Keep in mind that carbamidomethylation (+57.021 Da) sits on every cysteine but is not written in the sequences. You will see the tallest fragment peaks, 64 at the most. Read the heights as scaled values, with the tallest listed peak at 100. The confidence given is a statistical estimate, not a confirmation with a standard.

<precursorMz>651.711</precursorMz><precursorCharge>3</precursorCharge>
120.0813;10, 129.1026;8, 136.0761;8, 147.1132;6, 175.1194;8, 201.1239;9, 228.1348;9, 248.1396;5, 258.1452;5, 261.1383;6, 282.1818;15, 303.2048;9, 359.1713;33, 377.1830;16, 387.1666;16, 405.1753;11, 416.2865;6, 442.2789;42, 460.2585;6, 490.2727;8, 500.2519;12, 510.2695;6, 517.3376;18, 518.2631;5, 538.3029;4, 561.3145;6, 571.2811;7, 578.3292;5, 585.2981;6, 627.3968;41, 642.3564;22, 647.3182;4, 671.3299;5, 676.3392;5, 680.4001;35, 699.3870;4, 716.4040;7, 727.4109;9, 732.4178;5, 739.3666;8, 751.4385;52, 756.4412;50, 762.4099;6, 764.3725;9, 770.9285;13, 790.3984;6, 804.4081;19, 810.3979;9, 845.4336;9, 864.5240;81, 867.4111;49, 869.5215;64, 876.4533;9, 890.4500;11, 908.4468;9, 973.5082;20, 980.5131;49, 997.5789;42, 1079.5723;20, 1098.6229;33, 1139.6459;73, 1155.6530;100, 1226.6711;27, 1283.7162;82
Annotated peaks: 175.1194 y1 +R | 442.2789 y4 +PLG | 627.3968 y6 +GK | 756.4412 y7 +E | 869.5215 y8 +L | 997.5789 y9 +Q | 1098.6229 y10 +T | 1155.6530 y11 +G | 578.3292 y11 2+ | 1283.7162 y13 +GA | 642.3564 y13 2+ | 727.4109 y15 2+ +GL | 770.9285 y16 2+ +S | 201.1239 b2 +LS | 762.4099 y16-NH3 2+ | 282.1818 b3-H2O | 228.1348 int(GLG) | 258.1452 int(LSG)
Top hit: LSVLSGLGAGTQLEGKPLGR
Posterior probability: 99%
Modifications: none
Formula: C85H149N25O27
Calculated monoisotopic mass: 1952.1055 Da
Bond coverage: 12 of 19
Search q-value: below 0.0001
From protein: Putative transmembrane protein (BN1205_025070, B6KJD9)
Location: 46-65
Protein's organism: Toxoplasma gondii

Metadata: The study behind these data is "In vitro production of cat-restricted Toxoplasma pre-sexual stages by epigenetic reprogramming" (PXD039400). Organisms in this study: Homo sapiens and Toxoplasma gondii RH. Proteins were cut into peptides with trypsin. Instrument: Q Exactive HF.